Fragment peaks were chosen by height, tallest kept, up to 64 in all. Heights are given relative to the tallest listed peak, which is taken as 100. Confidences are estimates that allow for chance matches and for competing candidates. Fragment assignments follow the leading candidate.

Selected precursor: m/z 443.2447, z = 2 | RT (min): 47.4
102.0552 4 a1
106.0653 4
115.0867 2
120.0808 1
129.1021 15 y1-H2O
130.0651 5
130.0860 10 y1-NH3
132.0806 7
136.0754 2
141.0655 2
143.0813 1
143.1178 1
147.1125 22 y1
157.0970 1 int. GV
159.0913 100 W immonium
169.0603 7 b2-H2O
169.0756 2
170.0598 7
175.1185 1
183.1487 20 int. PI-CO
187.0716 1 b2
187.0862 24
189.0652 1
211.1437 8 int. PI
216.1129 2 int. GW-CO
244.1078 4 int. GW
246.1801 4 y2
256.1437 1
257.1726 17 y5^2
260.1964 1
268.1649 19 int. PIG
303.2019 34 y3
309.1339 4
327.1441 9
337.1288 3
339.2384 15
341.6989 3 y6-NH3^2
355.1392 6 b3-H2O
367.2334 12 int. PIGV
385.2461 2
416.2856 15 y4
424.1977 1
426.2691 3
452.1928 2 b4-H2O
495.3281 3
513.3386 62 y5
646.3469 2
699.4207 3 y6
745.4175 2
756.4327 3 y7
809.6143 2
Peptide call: EGWPIGVK [99%]
Formula: C42H64N10O11
Monoisotopic mass: 884.4756 Da
Cleavages seen: 7 of 7
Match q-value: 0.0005
Precursor neutral mass: 884.475 Da
Order not shown by the fragments: none

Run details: The proteins were cleaved with trypsin. Instrument for these spectra: Q Exactive.